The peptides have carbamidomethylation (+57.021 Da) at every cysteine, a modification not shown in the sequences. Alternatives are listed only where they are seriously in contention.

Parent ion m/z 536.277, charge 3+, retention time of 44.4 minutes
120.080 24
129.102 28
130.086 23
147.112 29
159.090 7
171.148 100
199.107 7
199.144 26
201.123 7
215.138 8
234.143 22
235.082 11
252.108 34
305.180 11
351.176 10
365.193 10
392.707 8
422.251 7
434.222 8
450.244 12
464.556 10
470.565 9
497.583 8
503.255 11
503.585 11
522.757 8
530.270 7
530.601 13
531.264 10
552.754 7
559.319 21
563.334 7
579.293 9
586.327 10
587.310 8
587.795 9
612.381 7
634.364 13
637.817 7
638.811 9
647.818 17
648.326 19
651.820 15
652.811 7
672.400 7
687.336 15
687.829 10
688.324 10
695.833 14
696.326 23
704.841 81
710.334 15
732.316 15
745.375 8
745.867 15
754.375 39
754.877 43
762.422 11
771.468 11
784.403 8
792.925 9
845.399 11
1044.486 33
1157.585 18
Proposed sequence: VVNHIAQLFEEASK with a sodium ion in place of a proton (+21.982 Da); the site is not settled
Match confidence: 0.90
Protein's organism: Caenorhabditis elegans
Observed mass: 1605.809 Da
Assigned peaks: [(147.112, "y(1)"), (234.143, "y(2)"), (305.180, "y(3)"), (434.222, "y(4)"), (732.316, "y(6)"), (845.399, "y(7)"), (1044.486, "y(9)"), (522.757, "y(9) 2+"), (1157.585, "y(10)"), (579.293, "y(10) 2+"), (647.818, "y(11) 2+"), (704.841, "y(12) 2+"), (754.375, "y(13) 2+"), (503.255, "y(13) 3+"), (199.144, "b(2)"), (450.244, "b(4)"), (563.334, "b(5)"), (634.364, "b(6)"), (762.422, "b(7)"), (587.310, "b(10) 2+"), (651.820, "b(11) 2+"), (687.336, "b(12) 2+"), (129.102, "y(1)-H2O"), (130.086, "y(1)-NH3"), (638.811, "y(11)-H2O 2+"), (695.833, "y(12)-H2O 2+"), (696.326, "y(12)-NH3 2+"), (745.375, "y(13)-H2O 2+"), (745.867, "y(13)-NH3 2+"), (171.148, "a(2)"), (422.251, "a(4)"), (530.270, "precursor-H2O 3+"), (530.601, "precursor-NH3 3+"), (252.108, "int(NH)"), (351.176, "int(VNH)"), (365.193, "int(NHI)"), (120.080, "imm(F)"), (503.585, "y(13) 3+ isotope"), (754.877, "y(13) 2+ isotope")]

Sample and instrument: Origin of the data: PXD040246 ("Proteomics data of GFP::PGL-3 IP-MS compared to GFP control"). The sample was obtained from Caenorhabditis elegans. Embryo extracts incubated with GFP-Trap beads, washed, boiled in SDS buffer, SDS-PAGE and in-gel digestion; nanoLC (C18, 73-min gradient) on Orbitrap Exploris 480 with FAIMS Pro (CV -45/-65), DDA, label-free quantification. The peptides come from proteins digested with trypsin. The measurements used Orbitrap Exploris 480 as the mass spectrometer and HCD for fragmentation.